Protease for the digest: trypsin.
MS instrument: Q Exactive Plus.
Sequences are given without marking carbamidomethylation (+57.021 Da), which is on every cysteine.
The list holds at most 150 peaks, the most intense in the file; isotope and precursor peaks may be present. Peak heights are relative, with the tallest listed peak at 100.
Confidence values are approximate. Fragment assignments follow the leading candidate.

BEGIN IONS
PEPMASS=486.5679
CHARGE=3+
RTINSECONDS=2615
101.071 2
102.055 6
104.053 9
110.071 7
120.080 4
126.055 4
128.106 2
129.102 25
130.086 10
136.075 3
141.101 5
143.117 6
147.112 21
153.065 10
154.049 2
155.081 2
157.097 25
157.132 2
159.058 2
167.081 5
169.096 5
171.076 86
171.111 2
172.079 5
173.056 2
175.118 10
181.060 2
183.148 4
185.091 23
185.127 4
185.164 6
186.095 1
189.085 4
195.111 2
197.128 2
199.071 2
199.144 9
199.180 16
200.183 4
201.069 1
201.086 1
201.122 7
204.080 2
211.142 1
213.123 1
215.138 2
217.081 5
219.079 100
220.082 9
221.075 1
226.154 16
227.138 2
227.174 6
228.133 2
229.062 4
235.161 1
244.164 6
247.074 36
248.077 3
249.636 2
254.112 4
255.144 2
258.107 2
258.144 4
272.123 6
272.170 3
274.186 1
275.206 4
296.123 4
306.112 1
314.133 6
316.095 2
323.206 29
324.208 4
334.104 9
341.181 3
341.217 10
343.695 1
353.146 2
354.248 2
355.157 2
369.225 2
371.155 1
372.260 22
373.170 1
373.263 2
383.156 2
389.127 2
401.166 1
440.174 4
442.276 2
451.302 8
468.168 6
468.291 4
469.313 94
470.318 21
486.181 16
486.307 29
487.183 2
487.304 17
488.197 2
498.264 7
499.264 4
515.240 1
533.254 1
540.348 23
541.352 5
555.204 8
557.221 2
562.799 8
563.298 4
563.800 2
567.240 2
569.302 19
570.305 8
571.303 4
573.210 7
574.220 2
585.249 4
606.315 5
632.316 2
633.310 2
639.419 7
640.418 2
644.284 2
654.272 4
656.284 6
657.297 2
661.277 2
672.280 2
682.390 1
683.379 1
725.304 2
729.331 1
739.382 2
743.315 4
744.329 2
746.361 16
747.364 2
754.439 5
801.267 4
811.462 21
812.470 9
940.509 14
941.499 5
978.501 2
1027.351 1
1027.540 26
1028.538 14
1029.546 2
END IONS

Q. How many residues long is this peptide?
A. Residues: 14.

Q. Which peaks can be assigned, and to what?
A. {"219.079": "a2", "469.313": "y4", "247.074": "b2", "323.206": "internal PPK", "1027.540": "y10", "129.102": "y1-H2O", "157.097": "internal SP-CO", "540.348": "y5", "185.091": "internal SP", "372.260": "y3", "470.318": "y4 isotope", "147.112": "y1", "811.462": "y8", "486.181": "internal PSEGD", "226.154": "internal PK", "1028.538": "y10 isotope", "940.509": "y9", "130.086": "y1-NH3", "220.082": "a2 isotope", "104.053": "immonium M", "334.104": "b3", "812.470": "y8 isotope", "562.799": "y11^2+", "451.302": "y4-H2O", "639.419": "y6", "102.055": "immonium E", "272.123": "internal SPS", "314.133": "internal PSE", "143.117": "internal VA-CO", "541.352": "y5 isotope", "141.101": "internal AP-CO", "169.096": "internal AP", "606.315": "y12^2+", "217.081": "internal SE", "754.439": "y7", "167.081": "internal SP-H2O", "296.123": "internal PSE-H2O", "801.267": "b8-H2O", "275.206": "y2", "585.249": "internal PSEGDV", "254.112": "internal SPS-H2O", "229.062": "b2-H2O", "563.298": "y11^2+ isotope", "189.085": "internal SE-CO", "324.208": "internal PPK isotope", "248.077": "b2 isotope", "487.183": "internal PSEGD isotope", "389.127": "internal SEGD", "173.056": "internal GD", "171.111": "internal VA", "373.263": "y3 isotope", "1029.546": "y10 2nd isotope", "640.418": "y6 isotope", "199.071": "internal SE-H2O", "316.095": "b3-H2O", "195.111": "internal PP", "563.800": "y11^2+ 2nd isotope", "354.248": "y3-H2O", "371.155": "internal PSEG", "401.166": "internal SPSE", "306.112": "a3", "235.161": "y4^2+", "186.095": "internal SP isotope"}

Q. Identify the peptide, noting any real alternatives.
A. DMSPSEGDVAPPKK
Confidence: 0.99
Lower-ranked matches: -

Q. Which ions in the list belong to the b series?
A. b2 and b3.